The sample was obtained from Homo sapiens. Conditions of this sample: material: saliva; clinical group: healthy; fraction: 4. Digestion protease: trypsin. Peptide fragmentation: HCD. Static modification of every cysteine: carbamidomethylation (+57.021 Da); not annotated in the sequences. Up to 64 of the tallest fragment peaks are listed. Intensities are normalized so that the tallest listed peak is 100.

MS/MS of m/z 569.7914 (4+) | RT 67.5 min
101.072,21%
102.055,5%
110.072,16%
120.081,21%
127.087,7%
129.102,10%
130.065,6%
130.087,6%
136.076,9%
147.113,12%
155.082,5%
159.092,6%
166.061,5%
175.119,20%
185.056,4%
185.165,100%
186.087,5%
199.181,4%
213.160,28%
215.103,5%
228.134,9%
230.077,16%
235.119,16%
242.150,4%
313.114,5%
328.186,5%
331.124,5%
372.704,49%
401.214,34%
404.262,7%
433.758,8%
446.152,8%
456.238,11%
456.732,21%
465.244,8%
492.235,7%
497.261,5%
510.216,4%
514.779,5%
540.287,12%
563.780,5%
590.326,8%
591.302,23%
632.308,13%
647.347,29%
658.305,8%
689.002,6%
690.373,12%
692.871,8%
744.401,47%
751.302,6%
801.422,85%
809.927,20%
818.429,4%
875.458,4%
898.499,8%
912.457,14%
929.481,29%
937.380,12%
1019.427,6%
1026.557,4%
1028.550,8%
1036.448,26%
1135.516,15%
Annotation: {"175.119": "y1 +R", "404.262": "y3 +TK", "590.326": "y5 +GE", "647.347": "y6 +G", "744.401": "y7 +P", "372.704": "y7++", "801.422": "y8 +G", "401.214": "y8++", "929.481": "y9 +Q", "465.244": "y9++", "1028.550": "y10 +V", "514.779": "y10++", "692.871": "y13++ +AWV", "809.927": "y15++ +PH", "540.287": "y15+++", "213.160": "b2 +LV", "328.186": "b3 +D", "658.305": "b6 +NTD", "912.457": "y9-NH3", "456.238": "y9-H2O++", "456.732": "y9-NH3++", "185.165": "a2", "127.087": "GP-CO internal", "155.082": "GP internal", "186.087": "QG internal", "215.103": "VD internal", "228.134": "VQ internal", "230.077": "DN internal", "235.119": "PH internal", "313.114": "DNT-H2O internal", "331.124": "DNT internal", "446.152": "DNTD internal", "492.235": "PHAW internal", "591.302": "PHAWV internal", "690.373": "PHAWVV internal", "101.072": "imm. Q", "102.055": "imm. E", "110.072": "imm. H", "159.092": "imm. W"}
Candidate peptides: {"LVDNTDPHAWVVQGPGGETKR": 0.99}
Modifications: none
Precursor error: +0.9 ppm
Explained intensity: 78%
Bonds covered: 12 of 20
Species: Homo sapiens
Precursor neutral mass: 2275.136 Da